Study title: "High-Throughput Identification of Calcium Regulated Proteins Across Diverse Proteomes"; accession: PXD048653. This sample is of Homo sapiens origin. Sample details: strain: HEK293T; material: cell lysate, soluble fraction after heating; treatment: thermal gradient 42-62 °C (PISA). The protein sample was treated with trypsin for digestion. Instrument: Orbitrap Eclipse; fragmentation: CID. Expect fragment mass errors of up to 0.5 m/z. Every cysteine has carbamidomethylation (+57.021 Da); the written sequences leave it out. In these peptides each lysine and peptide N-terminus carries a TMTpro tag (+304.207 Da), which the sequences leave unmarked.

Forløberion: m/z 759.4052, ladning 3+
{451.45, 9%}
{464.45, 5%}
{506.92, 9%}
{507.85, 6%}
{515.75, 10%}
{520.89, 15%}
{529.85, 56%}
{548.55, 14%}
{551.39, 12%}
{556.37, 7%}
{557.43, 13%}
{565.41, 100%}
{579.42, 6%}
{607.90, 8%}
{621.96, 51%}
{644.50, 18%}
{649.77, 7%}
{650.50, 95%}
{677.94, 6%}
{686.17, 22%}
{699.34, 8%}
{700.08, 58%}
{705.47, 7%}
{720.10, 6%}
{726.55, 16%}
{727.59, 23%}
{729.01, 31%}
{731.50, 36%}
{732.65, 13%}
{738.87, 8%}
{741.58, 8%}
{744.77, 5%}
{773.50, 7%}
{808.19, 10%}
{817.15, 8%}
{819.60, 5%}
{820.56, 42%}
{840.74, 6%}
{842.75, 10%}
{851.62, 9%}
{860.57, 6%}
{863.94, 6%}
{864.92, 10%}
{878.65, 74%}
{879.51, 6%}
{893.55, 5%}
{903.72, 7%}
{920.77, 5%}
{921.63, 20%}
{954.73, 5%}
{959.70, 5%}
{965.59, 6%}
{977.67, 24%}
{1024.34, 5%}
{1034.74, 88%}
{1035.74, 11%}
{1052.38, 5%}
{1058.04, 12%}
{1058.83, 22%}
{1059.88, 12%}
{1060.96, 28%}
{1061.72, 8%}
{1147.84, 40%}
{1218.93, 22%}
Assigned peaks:
* 529.85 = b6(2+)
* 557.43 = y5
* 565.41 = b7(2+)
* 621.96 = b8(2+)
* 644.50 = y6
* 650.50 = b9(2+)
* 700.08 = b10(2+)
* 705.47 = b3
* 720.10 = y14-H2O(2+)
* 729.01 = y14(2+)
* 731.50 = y7
* 732.65 = y7 13C
* 773.50 = b11(2+)
* 808.19 = b12-H2O(2+)
* 817.15 = b12(2+)
* 820.56 = b4
* 851.62 = b13-H2O(2+)
* 878.65 = y8
* 879.51 = y8 13C
* 921.63 = b5
* 959.70 = y9-H2O
* 965.59 = b15(2+)
* 977.67 = y9
* 1034.74 = y10
* 1035.74 = y10 13C
* 1147.84 = y11
* 1218.93 = y12
Match: WVDDTHALGVFSSPITAR (99%)
Modifications: only the fixed ones | Formula: C97[13C]7H159N25[15N]2O30 | Intensity explained: 70% | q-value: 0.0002 | Observed mass: 2275.194 Da